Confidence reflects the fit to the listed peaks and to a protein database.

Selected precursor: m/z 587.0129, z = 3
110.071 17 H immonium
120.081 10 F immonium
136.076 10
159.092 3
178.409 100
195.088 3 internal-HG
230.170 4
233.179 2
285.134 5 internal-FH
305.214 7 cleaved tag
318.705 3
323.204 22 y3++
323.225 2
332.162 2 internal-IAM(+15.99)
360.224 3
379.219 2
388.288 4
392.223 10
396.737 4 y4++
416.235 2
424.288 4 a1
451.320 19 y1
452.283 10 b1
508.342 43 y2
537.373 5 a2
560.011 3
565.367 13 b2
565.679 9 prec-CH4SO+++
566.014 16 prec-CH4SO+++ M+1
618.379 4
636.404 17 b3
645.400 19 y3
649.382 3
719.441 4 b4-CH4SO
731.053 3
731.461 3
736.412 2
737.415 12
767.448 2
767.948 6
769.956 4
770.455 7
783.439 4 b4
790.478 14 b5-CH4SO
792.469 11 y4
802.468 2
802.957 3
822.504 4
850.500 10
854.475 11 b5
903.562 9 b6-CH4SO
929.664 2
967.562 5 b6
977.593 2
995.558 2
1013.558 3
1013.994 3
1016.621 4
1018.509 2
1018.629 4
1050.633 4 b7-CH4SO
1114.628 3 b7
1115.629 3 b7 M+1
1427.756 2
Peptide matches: {"(+304.21)-FIAM(+15.99)ALFHGK(+304.21)": "99%"}
Modifications: a TMTpro tag on the N-terminus, oxidation on M4 and a TMTpro tag on K10 | Molecular formula: C71[13C]14H133N15[15N]4O18S | Error: +1.2 ppm | Share of listed intensity explained: 55% | Bonds covered: 9 of 9 | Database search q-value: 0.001

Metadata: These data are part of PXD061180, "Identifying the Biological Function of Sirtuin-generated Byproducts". Sample organism: Homo sapiens. Conditions of this sample: strain: HCT116; material: cell lysate; extract: soluble fraction after 48-58 °C heat gradient; multiplexed treatments: water control, O-acetyl-ADP-ribose, ADP-ribose, nicotinamide, NAD, AMP (1 mM each). Protein digestion was performed with trypsin. Tandem mass spectra were obtained on Orbitrap Fusion Lumos by means of HCD fragmentation.